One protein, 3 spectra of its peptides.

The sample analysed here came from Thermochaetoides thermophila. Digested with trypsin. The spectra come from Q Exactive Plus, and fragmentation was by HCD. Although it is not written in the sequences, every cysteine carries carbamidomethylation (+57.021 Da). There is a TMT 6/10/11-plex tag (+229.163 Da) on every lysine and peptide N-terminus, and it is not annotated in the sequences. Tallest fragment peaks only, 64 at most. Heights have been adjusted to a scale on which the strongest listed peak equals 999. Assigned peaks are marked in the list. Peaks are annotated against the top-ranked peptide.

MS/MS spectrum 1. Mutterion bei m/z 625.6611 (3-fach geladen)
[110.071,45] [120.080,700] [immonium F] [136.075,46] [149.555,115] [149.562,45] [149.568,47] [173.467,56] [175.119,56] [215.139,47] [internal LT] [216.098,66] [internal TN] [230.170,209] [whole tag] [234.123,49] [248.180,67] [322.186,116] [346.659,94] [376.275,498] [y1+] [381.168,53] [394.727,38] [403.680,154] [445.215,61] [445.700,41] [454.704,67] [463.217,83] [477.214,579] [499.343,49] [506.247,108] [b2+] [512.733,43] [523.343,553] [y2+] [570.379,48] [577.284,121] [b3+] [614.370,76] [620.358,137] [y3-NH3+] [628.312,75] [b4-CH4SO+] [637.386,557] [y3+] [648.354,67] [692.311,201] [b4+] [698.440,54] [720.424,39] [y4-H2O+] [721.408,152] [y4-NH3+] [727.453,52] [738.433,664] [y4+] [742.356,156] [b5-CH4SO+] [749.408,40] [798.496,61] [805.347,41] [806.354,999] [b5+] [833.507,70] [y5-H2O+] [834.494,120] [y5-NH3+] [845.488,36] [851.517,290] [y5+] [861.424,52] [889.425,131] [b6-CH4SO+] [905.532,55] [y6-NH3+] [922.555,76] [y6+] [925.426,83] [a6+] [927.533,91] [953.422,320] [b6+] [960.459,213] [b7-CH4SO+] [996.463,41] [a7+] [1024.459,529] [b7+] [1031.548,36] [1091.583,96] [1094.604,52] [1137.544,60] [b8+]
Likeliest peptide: EM[Oxidation]ADNFALTNFK, probability 99%
Apparently also in the isolation window: AALELAEFR (2+, m/z 624.86): y1+ = 175.12, y2+ = 322.19, b4+ = 614.37, b5+ = 727.45, b6+ = 798.50, b7+ = 927.53

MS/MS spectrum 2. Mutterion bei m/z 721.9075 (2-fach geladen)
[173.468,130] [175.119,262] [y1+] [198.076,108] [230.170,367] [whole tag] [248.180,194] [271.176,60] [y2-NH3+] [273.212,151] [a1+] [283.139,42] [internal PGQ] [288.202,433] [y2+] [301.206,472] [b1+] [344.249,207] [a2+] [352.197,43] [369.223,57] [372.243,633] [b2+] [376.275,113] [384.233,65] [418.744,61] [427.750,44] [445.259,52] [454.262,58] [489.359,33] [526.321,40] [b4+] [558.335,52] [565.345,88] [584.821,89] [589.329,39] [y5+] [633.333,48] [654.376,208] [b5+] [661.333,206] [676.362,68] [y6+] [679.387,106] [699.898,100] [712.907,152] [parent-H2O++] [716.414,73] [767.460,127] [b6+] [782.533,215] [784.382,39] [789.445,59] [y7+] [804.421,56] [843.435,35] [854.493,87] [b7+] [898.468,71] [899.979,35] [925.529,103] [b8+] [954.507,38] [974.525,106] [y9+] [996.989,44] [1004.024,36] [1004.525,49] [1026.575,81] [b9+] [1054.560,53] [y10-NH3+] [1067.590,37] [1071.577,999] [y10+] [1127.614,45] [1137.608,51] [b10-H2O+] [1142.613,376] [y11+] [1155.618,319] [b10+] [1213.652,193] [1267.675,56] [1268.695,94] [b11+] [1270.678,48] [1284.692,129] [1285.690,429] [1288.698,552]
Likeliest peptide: AAPGQLSATEIR, probability 99%
Apparently also in the isolation window: ASSGEPPVIK (2+, m/z 721.93): y1+ = 376.28, y2+ = 489.36, b5+ = 661.33, y5+ = 782.53, b8+ = 954.51, b9+ = 1067.59

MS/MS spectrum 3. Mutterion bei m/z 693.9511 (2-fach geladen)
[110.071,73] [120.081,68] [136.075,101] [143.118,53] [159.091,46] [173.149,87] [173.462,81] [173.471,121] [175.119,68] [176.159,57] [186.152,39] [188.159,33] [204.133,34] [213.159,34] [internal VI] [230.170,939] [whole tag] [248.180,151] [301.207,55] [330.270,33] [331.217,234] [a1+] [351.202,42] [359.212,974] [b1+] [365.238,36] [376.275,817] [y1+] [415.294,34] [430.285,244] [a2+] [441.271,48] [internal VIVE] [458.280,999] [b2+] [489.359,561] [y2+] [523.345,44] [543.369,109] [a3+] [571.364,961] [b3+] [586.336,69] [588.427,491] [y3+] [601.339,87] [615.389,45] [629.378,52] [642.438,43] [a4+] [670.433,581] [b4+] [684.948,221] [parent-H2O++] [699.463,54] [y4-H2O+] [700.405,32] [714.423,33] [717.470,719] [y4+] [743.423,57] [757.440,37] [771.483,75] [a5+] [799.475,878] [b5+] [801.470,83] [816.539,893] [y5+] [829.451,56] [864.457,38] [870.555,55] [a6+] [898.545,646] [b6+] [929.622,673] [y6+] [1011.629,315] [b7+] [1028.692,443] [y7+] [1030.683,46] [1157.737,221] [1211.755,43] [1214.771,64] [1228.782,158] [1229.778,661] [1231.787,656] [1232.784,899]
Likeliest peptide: EVIVEVLK, probability 99%

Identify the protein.
Pentafunctional AROM polypeptide (CTHT_0008860, G0S061, Chaetomium thermophilum).